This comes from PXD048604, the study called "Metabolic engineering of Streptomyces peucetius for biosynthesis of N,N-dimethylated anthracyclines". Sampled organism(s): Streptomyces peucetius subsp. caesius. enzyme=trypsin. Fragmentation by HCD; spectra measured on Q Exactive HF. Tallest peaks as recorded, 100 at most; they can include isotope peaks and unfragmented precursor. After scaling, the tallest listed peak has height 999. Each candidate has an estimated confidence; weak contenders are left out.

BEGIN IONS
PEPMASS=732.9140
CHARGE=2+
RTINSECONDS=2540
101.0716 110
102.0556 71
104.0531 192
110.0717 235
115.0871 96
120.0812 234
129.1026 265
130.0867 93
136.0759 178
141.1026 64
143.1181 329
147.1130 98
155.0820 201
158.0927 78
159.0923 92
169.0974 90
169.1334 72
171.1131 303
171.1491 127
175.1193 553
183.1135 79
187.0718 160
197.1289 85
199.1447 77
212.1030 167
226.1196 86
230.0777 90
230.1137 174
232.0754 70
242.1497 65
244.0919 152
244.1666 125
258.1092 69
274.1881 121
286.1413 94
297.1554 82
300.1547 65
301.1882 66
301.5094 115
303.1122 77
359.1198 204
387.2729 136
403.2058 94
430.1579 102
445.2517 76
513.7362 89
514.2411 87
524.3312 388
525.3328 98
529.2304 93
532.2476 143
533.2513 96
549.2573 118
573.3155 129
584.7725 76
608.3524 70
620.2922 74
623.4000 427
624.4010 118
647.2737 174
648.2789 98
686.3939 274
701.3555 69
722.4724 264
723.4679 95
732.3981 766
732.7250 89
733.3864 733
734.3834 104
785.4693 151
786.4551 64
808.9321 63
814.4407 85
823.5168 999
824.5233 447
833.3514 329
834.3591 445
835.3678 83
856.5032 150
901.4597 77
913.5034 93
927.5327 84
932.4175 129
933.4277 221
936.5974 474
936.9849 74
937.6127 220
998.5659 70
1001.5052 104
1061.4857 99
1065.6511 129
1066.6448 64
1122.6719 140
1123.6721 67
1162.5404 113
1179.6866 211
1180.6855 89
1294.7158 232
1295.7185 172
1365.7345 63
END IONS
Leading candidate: VADGGEITVVHLVR
Match confidence: 0.99
Mass error: +2.6 ppm; Matched intensity: 41%; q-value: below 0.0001; Order not fixed by the main ion series: V1-A2
Fragment annotation: 175.12: y1, 274.19: y2, 387.27: y3, 524.33: y4, 623.40: y5, 722.47: y6, 823.52: y7, 936.60: y8, 1065.65: y9, 1122.67: y10, 1179.69: y11, 1294.72: y12, 171.11: b2, 286.14: b3, 529.23: b6, 158.09: y1-NH3, 143.12: a2, 230.08: int. DGG, 244.09: int. ADG, 300.15: int. GEI, 359.12: int. DGGE, 102.06: immonium E, 110.07: immonium H, 525.33: y4+i, 624.40: y5+i, 824.52: y7+i, 1123.67: y10+i, 1180.69: y11+i, 1295.72: y12+i